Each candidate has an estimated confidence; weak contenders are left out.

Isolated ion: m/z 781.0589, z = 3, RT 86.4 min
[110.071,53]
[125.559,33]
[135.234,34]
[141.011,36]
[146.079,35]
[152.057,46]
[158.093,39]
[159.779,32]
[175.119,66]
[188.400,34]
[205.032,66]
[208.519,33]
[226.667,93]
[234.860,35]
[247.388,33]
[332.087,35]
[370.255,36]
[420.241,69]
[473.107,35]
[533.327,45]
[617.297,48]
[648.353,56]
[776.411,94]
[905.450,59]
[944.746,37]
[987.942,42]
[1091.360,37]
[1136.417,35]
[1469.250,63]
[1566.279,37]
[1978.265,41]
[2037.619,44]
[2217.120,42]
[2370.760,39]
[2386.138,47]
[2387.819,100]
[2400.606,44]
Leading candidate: [TMTpro]-N[Deamidated]LDQEQLSQVLDAMFER (85%); else something unlisted (15%)
Mods: a TMTpro tag on the N-terminus and deamidation on N1
Elemental formula: C94[13C]7H162N24[15N]2O35S
Monoisotopic mass: 2340.1592 Da
Precursor error: -1.9 ppm
Matched intensity: 24%
Bonds covered: 6 of 16
From protein: cAMP-dependent protein kinase type II-alpha regulatory subunit (PRKAR2A, P13861)
Taxon: Homo sapiens
Observed mass: 2340.155 Da
Residues the ladder does not order: Q6-E16
Labelled peaks: y1-NH3 at 158.093, y1 at 175.119, b1 at 420.241, b2 at 533.327, b3 at 648.353, b4 at 776.411, b5 at 905.450

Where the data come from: Sample organism: Homo sapiens. The protease used was trypsin. Spectra were recorded on Orbitrap Exploris 480 using HCD fragmentation.